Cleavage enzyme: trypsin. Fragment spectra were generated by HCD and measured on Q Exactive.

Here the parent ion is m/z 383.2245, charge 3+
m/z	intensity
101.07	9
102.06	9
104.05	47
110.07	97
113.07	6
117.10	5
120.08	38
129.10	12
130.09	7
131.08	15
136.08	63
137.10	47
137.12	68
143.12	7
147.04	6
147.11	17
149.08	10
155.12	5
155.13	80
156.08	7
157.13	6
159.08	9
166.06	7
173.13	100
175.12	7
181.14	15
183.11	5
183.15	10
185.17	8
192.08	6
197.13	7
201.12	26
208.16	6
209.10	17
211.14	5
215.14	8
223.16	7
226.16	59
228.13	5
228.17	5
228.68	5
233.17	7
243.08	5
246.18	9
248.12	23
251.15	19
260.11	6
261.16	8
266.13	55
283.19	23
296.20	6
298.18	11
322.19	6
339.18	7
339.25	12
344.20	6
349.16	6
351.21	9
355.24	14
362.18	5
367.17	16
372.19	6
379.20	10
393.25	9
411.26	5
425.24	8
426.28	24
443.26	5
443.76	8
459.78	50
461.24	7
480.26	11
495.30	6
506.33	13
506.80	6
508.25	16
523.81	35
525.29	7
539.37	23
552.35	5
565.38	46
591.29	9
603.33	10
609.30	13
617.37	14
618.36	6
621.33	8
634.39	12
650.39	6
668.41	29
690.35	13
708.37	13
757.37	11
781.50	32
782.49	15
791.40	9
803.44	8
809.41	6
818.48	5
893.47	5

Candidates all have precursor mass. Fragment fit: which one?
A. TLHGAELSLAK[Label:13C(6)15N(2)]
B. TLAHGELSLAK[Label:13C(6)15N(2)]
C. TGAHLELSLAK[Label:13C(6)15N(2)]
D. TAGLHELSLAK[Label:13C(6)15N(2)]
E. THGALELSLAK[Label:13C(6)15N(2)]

The answer is C. Count of matched b and y ions: 11 for A, 11 for B, 15 for C, 11 for D and 12 for E.

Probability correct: 99%
Peak annotations:
imm E: 102.06
imm H: 110.07
a2: 131.08
y1-18: 137.12
y1: 155.13
b2: 159.08
y2-18: 208.16
y2: 226.16
int GAH: 266.13
int AHL: 322.19
a4: 339.18
y3: 339.25
b4-18: 349.16
b4: 367.17
y4: 426.28
y8^2: 459.78
b5: 480.26
y9^2: 495.30
y10^2: 523.81
y5: 539.37
b6-18: 591.29
b6: 609.30
y6-18: 650.39
y6: 668.41
y7: 781.50
b8-18: 791.40
b8: 809.41